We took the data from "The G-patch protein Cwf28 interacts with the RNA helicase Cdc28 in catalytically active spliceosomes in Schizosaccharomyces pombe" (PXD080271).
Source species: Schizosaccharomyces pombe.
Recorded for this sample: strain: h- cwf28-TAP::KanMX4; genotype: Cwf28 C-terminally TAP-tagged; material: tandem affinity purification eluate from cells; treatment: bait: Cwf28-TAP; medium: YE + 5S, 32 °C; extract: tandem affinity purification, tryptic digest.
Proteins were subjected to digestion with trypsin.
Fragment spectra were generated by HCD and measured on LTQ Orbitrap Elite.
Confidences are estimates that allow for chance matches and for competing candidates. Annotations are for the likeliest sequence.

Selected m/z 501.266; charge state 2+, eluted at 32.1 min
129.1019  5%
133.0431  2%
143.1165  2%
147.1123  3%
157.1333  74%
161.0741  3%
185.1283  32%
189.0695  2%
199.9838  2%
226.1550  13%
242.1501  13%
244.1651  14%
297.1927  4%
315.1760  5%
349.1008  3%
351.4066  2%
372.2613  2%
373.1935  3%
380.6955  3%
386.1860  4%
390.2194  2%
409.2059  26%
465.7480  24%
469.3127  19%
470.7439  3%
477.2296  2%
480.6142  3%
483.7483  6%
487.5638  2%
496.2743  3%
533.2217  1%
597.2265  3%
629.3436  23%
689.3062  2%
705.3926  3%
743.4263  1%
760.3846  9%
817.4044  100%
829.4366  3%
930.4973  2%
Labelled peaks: [(147.1123, "y1"), (244.1651, "y2"), (372.2613, "y3"), (469.3127, "y4"), (629.3436, "y5"), (315.1760, "y5++"), (760.3846, "y6"), (380.6955, "y6++"), (817.4044, "y7"), (409.2059, "y7++"), (930.4973, "y8"), (465.7480, "y8++"), (185.1283, "b2"), (242.1501, "b3"), (373.1935, "b4"), (533.2217, "b5"), (129.1019, "y1-H2O"), (226.1550, "y2-H2O"), (157.1333, "a2"), (161.0741, "int GM-CO"), (189.0695, "int GM"), (349.1008, "int GMC(cam)"), (386.1860, "int C(cam)PK"), (133.0431, "imm. C(cam)")]
Plausible peptides: {"ALGMC(cam)PKPK": 0.99}
PTMs: carbamidomethylation on C5
Chemical formula: C43H76N12O11S2
Theoretical neutral mass: 1000.5198 Da
Intensity explained: 90%
Taxon: Schizosaccharomyces pombe
Precursor neutral mass: 1000.517 Da
Residues the ladder does not order: none